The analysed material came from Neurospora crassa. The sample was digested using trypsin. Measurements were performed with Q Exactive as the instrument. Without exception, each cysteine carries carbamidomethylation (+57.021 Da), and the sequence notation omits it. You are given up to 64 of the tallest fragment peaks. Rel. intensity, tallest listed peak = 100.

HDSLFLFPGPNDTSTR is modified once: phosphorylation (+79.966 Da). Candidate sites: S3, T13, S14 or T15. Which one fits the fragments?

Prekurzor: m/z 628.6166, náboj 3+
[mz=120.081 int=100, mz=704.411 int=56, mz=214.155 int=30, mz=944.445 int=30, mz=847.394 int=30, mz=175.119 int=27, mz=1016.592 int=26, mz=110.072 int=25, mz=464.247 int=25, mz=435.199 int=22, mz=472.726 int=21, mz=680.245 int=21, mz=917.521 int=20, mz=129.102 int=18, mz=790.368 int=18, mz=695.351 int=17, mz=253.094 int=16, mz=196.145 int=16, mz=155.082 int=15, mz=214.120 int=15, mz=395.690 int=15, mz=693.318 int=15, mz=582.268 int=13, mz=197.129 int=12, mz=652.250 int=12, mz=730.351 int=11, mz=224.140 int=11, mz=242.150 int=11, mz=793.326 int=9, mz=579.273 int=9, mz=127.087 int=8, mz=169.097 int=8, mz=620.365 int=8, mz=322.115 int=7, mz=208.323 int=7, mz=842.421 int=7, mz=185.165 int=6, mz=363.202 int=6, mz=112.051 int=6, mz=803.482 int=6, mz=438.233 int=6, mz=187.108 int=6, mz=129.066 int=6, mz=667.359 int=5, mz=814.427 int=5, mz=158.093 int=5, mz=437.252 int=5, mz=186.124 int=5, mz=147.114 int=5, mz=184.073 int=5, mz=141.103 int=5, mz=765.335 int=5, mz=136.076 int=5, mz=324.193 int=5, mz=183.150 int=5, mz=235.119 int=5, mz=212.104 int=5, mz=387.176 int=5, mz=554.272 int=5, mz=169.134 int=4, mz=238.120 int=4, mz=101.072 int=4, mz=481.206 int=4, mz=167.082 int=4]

Supporting ion data: y4 at 464.247, y8 at 847.394 and y9 at 944.445. Fit: S3, not T13. On the basis of y4 at 464.247, y8 at 847.394 and y9 at 944.445, the site that fits is S3, not S14. The assignment to S3 agrees with y4 at 464.247, y8 at 847.394 and y9 at 944.445, while the assignment to T15 does not. The position is S3, as in HDS(ph)LFLFPGPNDTSTR.

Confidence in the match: 99%
Fragment matches: 175.12 (y1); 363.20 (y3); 464.25 (y4); 579.27 (y5); 693.32 (y6); 790.37 (y7); 395.69 (y7^2); 847.39 (y8); 944.45 (y9); 472.73 (y9^2); 253.09 (b2); 680.25 (b5); 793.33 (b6); 158.09 (y1-NH3); 387.18 (y7-NH3^2); 322.12 (b3-H3PO4); 435.20 (b4-H3PO4); 582.27 (b5-H3PO4); 695.35 (b6-H3PO4); 842.42 (b7-H3PO4); 652.25 (a5); 765.34 (a6); 127.09 (internal PG-CO); 155.08 (internal PG); 212.10 (internal PN); 481.21 (internal PGPND); 110.07 (Imm-H); 120.08 (Imm-F)